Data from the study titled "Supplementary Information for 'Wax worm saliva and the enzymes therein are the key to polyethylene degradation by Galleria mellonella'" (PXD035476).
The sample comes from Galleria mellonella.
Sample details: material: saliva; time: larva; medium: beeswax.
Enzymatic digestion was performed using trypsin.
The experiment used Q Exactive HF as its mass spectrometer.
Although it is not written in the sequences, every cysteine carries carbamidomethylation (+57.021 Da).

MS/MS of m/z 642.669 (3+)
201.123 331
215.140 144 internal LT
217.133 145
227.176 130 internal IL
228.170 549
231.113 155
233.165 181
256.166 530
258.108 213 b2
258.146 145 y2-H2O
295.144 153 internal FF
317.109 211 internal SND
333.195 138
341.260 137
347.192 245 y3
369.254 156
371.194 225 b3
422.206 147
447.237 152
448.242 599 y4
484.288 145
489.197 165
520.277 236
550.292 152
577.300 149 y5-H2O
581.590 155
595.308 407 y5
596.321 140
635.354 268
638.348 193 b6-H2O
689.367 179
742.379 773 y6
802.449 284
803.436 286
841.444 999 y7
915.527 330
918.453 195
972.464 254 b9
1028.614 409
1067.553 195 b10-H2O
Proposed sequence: QEILTASNDIVFFTAEK 0.99
Cleavages seen: 8 of 16 | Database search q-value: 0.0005 | Protein: Apolipophorin isoform X1 (LOC113521068, A0A6J1X726) | Position in protein: 904-920 | Taxon: Galleria mellonella | Stretches of unproven order: Q1-E2, L4-D9, A15-K17